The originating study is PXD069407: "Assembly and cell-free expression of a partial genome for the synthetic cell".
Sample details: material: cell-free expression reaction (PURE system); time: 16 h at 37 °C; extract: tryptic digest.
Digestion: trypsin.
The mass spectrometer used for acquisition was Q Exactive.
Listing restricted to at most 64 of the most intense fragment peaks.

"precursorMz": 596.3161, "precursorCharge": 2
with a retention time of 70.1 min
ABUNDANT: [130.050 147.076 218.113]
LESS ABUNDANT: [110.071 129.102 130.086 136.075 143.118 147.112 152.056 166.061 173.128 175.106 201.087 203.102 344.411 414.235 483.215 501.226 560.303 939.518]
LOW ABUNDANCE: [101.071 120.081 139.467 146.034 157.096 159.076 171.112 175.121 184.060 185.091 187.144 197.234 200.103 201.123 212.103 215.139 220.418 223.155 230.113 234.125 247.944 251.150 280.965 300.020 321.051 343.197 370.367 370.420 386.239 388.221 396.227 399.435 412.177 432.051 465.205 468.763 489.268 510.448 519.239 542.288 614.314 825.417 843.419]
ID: TTSSAAIATGLAQ [99%]
Formula: C49H86N14O20
Calculated mass: 1190.6143 Da
Precursor mass error: +2.8 ppm
Bonds covered: 7 of 12
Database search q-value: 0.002
Neutral mass: 1190.618 Da
Stretches of unproven order: S3-A6, G10-L11
Explained peaks:
* 101.07 = immonium Q
* 130.05 = y1-NH3
* 143.12 = internal GL-CO
* 147.08 = y1
* 159.08 = internal SA
* 171.11 = internal GL
* 175.11 = a2
* 185.09 = b2-H2O
* 200.10 = y2-H2O
* 201.09 = y2-NH3
* 203.10 = b2
* 212.10 = internal SAA-H2O
* 218.11 = y2
* 230.11 = internal SAA
* 343.20 = internal SAAI
* 388.22 = y4
* 489.27 = y5
* 501.23 = b6-H2O
* 519.24 = b6
* 542.29 = y6-H2O
* 560.30 = y6
* 614.31 = b7-H2O
* 843.42 = b10-H2O